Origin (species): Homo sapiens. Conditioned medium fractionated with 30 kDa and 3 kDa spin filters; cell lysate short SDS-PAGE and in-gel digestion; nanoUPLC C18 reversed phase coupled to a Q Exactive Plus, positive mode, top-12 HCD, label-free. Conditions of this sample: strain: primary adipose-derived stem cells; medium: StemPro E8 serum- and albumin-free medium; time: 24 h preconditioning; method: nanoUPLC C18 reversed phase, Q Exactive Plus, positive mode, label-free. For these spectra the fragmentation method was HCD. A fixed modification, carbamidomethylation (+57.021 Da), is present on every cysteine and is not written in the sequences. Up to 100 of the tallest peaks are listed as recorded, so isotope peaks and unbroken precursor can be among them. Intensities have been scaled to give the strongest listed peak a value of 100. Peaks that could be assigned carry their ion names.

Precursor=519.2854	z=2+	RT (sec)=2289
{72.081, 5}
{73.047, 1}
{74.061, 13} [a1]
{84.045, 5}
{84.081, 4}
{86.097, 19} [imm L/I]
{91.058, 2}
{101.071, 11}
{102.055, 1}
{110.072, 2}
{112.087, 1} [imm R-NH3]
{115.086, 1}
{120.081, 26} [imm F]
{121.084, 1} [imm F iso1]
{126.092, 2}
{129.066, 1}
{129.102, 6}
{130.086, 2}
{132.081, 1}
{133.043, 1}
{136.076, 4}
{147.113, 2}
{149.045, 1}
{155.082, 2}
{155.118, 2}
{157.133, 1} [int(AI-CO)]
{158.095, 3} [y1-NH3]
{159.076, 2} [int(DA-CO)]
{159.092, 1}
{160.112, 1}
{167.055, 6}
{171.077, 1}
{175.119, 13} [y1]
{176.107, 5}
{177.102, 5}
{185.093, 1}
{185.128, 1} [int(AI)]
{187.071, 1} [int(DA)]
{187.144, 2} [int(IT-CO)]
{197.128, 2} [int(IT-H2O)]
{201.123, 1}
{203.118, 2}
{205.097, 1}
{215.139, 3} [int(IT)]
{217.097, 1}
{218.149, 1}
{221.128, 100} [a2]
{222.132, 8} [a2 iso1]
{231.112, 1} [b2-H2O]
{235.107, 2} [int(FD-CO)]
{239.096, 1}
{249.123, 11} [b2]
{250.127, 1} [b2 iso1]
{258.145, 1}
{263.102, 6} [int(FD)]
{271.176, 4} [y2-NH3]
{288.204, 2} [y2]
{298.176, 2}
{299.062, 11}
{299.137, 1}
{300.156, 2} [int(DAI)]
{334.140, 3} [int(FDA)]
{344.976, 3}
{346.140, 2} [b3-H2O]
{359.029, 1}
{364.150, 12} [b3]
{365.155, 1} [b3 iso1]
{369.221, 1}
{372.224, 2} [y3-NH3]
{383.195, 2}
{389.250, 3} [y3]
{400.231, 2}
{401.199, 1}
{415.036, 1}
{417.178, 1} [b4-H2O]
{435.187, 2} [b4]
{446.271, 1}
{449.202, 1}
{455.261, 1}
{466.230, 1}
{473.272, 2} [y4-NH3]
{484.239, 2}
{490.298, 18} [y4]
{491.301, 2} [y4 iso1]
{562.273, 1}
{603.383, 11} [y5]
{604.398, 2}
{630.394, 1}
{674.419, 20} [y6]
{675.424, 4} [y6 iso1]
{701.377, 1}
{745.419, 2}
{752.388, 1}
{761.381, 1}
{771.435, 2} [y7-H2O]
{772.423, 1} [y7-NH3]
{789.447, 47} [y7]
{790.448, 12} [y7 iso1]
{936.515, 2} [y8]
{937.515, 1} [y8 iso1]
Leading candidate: TFDAITTIR
Est. probability: 0.90
Could also be: TFDAITTLR (0.10)
Leucine and isoleucine cannot be told apart here.
PTMs: none; Chemical formula: C46H76N12O15; Calculated mass: 1036.5553 Da; Precursor mass error: +0.9 ppm; Share of listed intensity explained: 76%; Backbone bonds with an ion: 8 of 8; Measured neutral mass: 1036.556 Da; Order taken from the database: none